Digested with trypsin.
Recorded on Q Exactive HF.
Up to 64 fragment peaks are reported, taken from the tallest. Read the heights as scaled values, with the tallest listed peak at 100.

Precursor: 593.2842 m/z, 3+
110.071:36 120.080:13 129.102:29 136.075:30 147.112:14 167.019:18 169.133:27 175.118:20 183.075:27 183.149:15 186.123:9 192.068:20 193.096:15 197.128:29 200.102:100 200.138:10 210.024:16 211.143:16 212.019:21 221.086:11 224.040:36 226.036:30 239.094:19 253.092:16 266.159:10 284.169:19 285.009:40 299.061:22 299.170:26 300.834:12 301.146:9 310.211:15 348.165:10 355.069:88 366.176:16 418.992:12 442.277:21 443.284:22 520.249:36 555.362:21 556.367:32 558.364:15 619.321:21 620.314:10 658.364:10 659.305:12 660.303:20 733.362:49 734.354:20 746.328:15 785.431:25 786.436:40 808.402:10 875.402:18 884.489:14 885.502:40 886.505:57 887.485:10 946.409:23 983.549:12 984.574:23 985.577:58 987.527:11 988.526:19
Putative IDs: {"HDLPGVNVAEMEAMHK": 0.99}
Error: +1.1 ppm; Bonds covered: 9 of 15; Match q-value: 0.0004; Measured neutral mass: 1776.831 Da; Stretches of unproven order: H1-D2, P4-G5, A9-E10, M11-M14
Peak identities: imm(H) (110.07), y1-H2O (129.10), y1 (147.11), b2 (253.09), y2-H2O (266.16), y2 (284.17), b3-H2O (348.17), b3 (366.18), b5 (520.25), b6 (619.32), b7 (733.36), y6 (746.33), y8 (946.41)